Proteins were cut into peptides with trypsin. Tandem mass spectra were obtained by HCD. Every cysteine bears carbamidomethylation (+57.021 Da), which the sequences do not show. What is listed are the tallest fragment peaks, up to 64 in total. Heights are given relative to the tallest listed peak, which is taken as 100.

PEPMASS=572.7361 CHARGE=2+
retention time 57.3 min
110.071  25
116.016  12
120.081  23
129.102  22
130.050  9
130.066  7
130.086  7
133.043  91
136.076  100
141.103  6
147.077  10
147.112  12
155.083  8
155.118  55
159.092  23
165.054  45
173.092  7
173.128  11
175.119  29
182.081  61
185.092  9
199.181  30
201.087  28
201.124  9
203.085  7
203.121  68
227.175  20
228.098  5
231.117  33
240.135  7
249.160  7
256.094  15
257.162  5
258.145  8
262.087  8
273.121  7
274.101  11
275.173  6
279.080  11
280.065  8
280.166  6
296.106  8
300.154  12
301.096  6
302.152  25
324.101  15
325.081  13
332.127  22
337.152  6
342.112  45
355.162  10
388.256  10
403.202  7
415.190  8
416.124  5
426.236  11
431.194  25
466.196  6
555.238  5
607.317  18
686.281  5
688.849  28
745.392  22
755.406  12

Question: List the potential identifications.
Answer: VMAEVDGTCY
Match probability: 99%
Not ruled out: -

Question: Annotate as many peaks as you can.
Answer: imm. Y at 136.076, imm. C(cam) at 133.043, a2 at 203.121, y1 at 182.081, y2 at 342.112, b2 at 231.117, b4 at 431.194, b3 at 302.152, MAE internal at 332.127, y2-H2O at 324.101, DGT-H2O internal at 256.094, AEV internal at 300.154, DGT internal at 274.101, a4 at 403.202

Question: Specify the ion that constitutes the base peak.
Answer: m/z 136.076 = imm. Y; the immonium ion of tyrosine.